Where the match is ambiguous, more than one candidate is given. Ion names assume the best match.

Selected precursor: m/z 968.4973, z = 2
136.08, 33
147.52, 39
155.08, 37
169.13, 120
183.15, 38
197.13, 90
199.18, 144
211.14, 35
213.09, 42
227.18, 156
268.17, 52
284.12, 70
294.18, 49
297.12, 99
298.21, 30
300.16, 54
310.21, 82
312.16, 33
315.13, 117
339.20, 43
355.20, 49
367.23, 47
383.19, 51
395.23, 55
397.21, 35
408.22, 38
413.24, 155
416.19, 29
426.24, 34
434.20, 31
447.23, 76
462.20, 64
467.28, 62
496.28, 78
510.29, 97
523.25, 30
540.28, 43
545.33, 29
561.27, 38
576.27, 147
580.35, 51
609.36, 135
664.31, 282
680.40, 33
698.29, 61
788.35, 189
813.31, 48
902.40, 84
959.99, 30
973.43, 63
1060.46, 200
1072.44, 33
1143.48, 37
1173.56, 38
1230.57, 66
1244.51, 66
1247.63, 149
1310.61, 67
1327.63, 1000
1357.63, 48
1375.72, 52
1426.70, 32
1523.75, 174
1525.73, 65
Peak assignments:
m/z 1327.63: y13
m/z 664.31: y13++
m/z 1060.46: y10
m/z 788.35: y7
m/z 1523.75: y15
m/z 227.18: b2
m/z 413.24: b4
m/z 576.27: y5
m/z 199.18: a2
m/z 609.36: b6
m/z 169.13: PV-CO internal
m/z 510.29: b5
m/z 197.13: PV internal
m/z 902.40: y8
m/z 447.23: y4
m/z 284.12: ADP internal
m/z 1310.61: y13-NH3
m/z 1230.57: y12
m/z 973.43: y9
m/z 395.23: b4-H2O
m/z 300.16: LAD internal
m/z 268.17: PGI internal
m/z 383.19: ADPV internal
m/z 294.18: PVP internal
m/z 355.20: PGIS internal
m/z 367.23: VPGI internal
m/z 540.28: PGISAN internal
m/z 213.09: DP internal
m/z 1173.56: y11
m/z 155.08: PG internal
m/z 397.21: LADP internal
m/z 426.24: PGISA internal
m/z 312.16: DPV internal
m/z 1426.70: y14
m/z 959.99: p-NH3++
m/z 298.21: b3
Plausible peptides:
1) LLADPVPGISANPDESNAR (high, 99%)
Modifications: none; Formula: C82H134N24O30; Theoretical neutral mass: 1934.9698 Da; Error: +5.3 ppm; Matched intensity: 73%; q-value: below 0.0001; Neutral mass: 1934.980 Da; Order taken from the database: P13-D14, S16-R19

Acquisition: Enzyme used for proteolysis: trypsin. Frag. method: HCD.